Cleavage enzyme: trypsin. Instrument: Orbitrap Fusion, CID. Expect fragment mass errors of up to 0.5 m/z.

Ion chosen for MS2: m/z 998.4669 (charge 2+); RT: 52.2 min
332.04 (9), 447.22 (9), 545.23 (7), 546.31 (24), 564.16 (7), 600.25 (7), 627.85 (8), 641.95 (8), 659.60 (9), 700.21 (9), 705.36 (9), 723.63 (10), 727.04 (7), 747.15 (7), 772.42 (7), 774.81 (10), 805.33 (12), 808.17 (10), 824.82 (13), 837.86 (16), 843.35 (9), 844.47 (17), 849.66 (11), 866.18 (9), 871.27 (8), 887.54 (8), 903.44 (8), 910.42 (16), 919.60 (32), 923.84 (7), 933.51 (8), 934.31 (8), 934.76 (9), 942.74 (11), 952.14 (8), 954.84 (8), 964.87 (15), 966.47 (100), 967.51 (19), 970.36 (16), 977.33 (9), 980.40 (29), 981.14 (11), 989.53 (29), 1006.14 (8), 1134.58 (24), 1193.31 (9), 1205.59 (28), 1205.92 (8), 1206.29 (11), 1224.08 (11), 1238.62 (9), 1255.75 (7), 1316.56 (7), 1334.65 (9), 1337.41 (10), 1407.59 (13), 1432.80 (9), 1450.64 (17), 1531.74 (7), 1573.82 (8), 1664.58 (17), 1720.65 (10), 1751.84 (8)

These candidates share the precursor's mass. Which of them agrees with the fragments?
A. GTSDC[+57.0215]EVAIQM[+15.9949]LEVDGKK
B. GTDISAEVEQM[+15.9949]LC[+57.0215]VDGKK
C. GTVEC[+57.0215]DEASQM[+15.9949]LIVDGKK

Option C. The b and y ion matches total 8 for A, 10 for B and 15 for C.

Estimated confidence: confident, 99%
Labelled peaks: 447.22 [y4], 546.31 [y5], 772.42 [y7], 805.33 [y14²⁺], 910.42 [y16-H2O²⁺], 919.60 [y8 or y16²⁺], 989.53 [p-H2O²⁺], 1134.58 [y10], 1205.59 [y11], 1316.56 [y12-H2O], 1334.65 [y12], 1337.41 [b12], 1450.64 [b13], 1531.74 [b14-H2O], 1664.58 [b15]